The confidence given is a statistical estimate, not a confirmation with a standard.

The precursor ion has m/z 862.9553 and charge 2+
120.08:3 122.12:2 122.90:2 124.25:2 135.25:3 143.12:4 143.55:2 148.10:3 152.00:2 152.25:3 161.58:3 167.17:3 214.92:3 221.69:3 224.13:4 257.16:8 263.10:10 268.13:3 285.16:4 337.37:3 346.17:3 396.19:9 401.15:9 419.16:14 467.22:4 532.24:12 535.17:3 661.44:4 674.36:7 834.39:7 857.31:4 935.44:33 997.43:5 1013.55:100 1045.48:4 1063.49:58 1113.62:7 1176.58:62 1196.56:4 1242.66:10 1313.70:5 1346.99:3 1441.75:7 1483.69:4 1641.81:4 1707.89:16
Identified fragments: y8+ at 935.44; y9-H2O+ at 1045.48; y9+ at 1063.49; y10+ at 1176.58; b13+ at 1483.69
Peptide call: TPDVK(+8.01)LQNTSLYDSK(+8.01)
Probability correct: 0.45

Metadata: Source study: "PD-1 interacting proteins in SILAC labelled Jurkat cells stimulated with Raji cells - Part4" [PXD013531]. Sample source (organism): Homo sapiens. The study identifies proteins that interact with PD-1 in Jurkat T cells expressing Twin-Strep-tagged PD-1 after contact with SILAC heavy-labelled Raji B cells, expressing or lacking PD-L1, that present the superantigen SEE. Cells were analysed before stimulation and after 2 min of stimulation, in three independent replicates. The sample: strain: Jurkat T cells with heavy-labelled Raji B cells; material: PD-1-OST affinity-purified complexes from cell lysate; extract: Strep-Tactin affinity purification. Proteolysis: trypsin. Which instrument? Orbitrap Fusion Lumos. Processing: isotope clusters collapsed and converted to charge 1; other peaks left as measured.